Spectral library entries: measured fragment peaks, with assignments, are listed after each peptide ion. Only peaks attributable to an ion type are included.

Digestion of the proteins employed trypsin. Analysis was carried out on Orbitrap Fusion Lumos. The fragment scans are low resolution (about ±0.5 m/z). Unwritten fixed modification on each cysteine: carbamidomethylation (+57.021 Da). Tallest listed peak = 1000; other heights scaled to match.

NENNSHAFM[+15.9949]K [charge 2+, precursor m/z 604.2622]
110.12		280 "imm H"
129.04		713 "y_1-H2O"
147.12		825 "y_1"
216.12		1000 "a_2"
226.09		796 "b_2-H2O"
244.12		564 "b_2"
294.13		238 "y_2"
482.73		318 "y_8 2+"
512.25		582 "y_4"
547.29		782 "y_9 2+"
595.55		787 "precursor-H2O 2+"
649.25		361 "y_5"
679.17		226 "b_6-NH3"
696.39		170 "b_6"
736.44		496 "y_6"
767.28		205 "b_7"
850.30		300 "y_7"
914.35		215 "b_8"
964.37		252 "y_8"
ID confidence: almost certain, 99%

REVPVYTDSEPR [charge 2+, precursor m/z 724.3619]
136.12		76 "imm Y"
175.19		133 "y_1"
255.21		252 "y_2-NH3"
269.23		72 "b_2-NH3"
272.17		1000 "y_2"
286.03		84 "b_2"
385.27		235 "b_3"
488.18		418 "y_4"
581.48		70 "b_5"
603.35		28 "y_5"
715.69		365 "precursor-H2O 2+"
845.33		30 "b_7"
867.32		37 "y_7"
960.37		108 "b_8"
ID confidence: almost certain, 99%

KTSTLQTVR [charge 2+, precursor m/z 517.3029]
158.11		34 "y_1-NH3"
175.16		129 "y_1"
212.10		57 "b_2-H2O"
230.18		96 "b_2"
375.36		97 "y_3"
485.32		62 "y_4-H2O"
503.32		135 "y_4"
508.44		196 "precursor-H2O 2+"
616.39		153 "y_5"
717.40		173 "y_6"
786.56		54 "y_7-H2O"
804.39		1000 "y_7"
887.47		110 "y_8-H2O"
905.47		947 "y_8"
ID confidence: almost certain, 99%

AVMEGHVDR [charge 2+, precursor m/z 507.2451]
104.11		181 "imm M"
110.14		53 "imm H"
143.09		693 "a_2"
171.11		300 "b_2"
175.12		236 "y_1"
263.54		91 "y_4 2+"
290.13		84 "y_2"
292.18		124 "y_5 2+"
302.12		61 "b_3"
356.76		122 "y_6 2+"
389.14		143 "y_3"
422.13		368 "y_7 2+"
471.71		99 "y_8 2+"
498.23		41 "precursor-H2O 2+"
526.24		145 "y_4"
583.22		575 "y_5"
597.24		33 "a_6"
625.28		41 "b_6"
694.33		50 "y_6-H2O"
712.33		521 "y_6"
826.28		39 "y_7-NH3"
843.31		1000 "y_7"
ID confidence: almost certain, 99%

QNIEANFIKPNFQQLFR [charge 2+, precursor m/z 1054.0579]
120.09		148 "imm F"
175.29		158 "y_1"
225.05		182 "b_2-H2O"
226.01		379 "b_2-NH3"
243.05		1000 "b_2"
339.14		523 "b_3-NH3"
356.21		330 "b_3"
435.30		187 "y_3"
467.09		297 "b_4-H2O"
468.09		404 "b_4-NH3"
538.17		125 "b_5-H2O"
556.31		116 "b_5"
627.17		80 "b_11-NH3 2+"
652.39		136 "b_6-H2O"
653.38		228 "b_6-NH3"
673.36		104 "y_5-H2O"
674.30		118 "y_5-NH3"
691.30		107 "y_5"
800.26		304 "b_7-NH3"
1437.79		81 "y_11"
ID confidence: almost certain, 99%

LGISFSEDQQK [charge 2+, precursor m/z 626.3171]
120.16		349 "imm F"
143.06		435 "a_2"
147.22		377 "y_1"
171.10		600 "b_2"
257.18		359 "y_2-H2O"
275.16		341 "y_2"
284.10		305 "b_3"
353.14		294 "b_4-H2O"
371.41		251 "b_4"
385.16		324 "y_3-H2O"
403.19		228 "y_3"
518.08		685 "y_4"
617.43		360 "precursor-H2O 2+"
647.38		306 "y_5"
734.32		1000 "y_6"
735.21		146 "y_6 isotope"
881.36		948 "y_7"
968.29		550 "y_8"
ID confidence: almost certain, 99%